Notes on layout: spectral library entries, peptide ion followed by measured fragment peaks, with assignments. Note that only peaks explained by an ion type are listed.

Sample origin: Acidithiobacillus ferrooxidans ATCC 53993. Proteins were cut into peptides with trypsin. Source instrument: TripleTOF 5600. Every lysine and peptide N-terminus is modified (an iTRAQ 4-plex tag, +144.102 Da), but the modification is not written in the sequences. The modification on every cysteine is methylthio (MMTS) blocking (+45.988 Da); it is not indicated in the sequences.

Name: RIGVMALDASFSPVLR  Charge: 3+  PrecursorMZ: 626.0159
peak 145.11 60.0 = intact tag
peak 175.12 62.8 = y1
peak 403.23 70.5 = y7++
peak 467.30 44.9 = y4-NH3
peak 484.33 44.5 = y4
peak 553.36 53.7 = b4-NH3
peak 570.38 55.1 = b4
peak 571.35 84.5 = y5
peak 588.31 39.4 = y11++
peak 684.39 48.8 = b5-NH3
peak 701.43 70.9 = b5
peak 744.47 100.0 = a6
peak 772.46 64.4 = b6
peak 805.46 74.8 = y7
peak 991.53 78.4 = y9
peak 1000.57 56.3 = b8
ID confidence: high, 99%

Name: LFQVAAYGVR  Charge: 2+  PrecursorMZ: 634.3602
peak 120.08 9.8 = imm F
peak 136.08 10.2 = imm Y
peak 175.12 18.0 = y1
peak 230.20 18.2 = a1
peak 505.32 10.0 = a3
peak 515.32 13.8 = b3-H2O
peak 533.32 30.6 = b3
peak 565.30 18.1 = y5
peak 619.31 10.6 = y6-NH3
peak 632.38 17.3 = b4
peak 636.34 43.7 = y6
peak 703.42 15.3 = b5
peak 735.41 35.7 = y7
peak 774.45 21.3 = b6
peak 863.47 37.8 = y8
peak 1010.53 100.0 = y9
ID confidence: high, 99%